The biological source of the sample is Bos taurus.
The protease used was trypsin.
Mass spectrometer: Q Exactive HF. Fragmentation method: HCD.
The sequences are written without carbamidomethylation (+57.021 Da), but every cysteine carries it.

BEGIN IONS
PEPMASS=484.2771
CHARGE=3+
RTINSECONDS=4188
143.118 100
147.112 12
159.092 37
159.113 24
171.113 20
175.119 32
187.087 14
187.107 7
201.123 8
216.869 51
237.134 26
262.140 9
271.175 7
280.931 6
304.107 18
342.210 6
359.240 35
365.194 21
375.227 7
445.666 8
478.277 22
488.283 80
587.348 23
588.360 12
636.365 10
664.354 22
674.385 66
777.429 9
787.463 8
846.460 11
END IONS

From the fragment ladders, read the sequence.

The precursor m/z of 484.2771 at charge 3+ translates to a neutral mass of 1449.809 Da.

y fragments, read from the C-terminus, starting with one water and one proton (19.018):
y1 175.119: +156.101 = R
y3 359.240: +184.121 = a mass that would fit A + L/I
y4 488.283: +129.043 = E
y5 587.348: +99.065 = V
y6 674.385: +87.037 = S
y7 787.463: +113.078 = L/I
Subtracting the last y ion from MH+: 663.35 = a gap that this step does not resolve

Take a proton (1.007) as the start and read the b series from the N-terminus:
b2 237.134: +236.127 = a mass that would fit H + V
b3 365.194: +128.060 = Q
b4 478.277: +113.083 = L/I
b5 664.354: +186.077 = W
b6 777.429: +113.075 = L/I

Reading, N- to C-terminus: <gap 236.127>QLWLSVE<gap 184.121>R (unresolved stretches are given as masses). L stands for leucine or isoleucine, which have the same mass.

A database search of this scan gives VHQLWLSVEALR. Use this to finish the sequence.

- VH: calculated 236.127, observed 236.127
- AL: calculated 184.121, observed 184.121
Total: 1449.809 Da calculated, 1449.809 Da from the precursor.

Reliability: almost certain, 99%
Assignments: 175.119 y1, 359.240 y3, 488.283 y4, 587.348 y5, 674.385 y6, 787.463 y7, 237.134 b2, 365.194 b3, 478.277 b4, 664.354 b5, 777.429 b6, 271.175 y2-NH3, 342.210 y3-NH3, 846.460 b7-H2O, 636.365 a5, 159.113 int. SV-CO, 187.107 int. SV, 201.123 int. LS, 159.092 imm W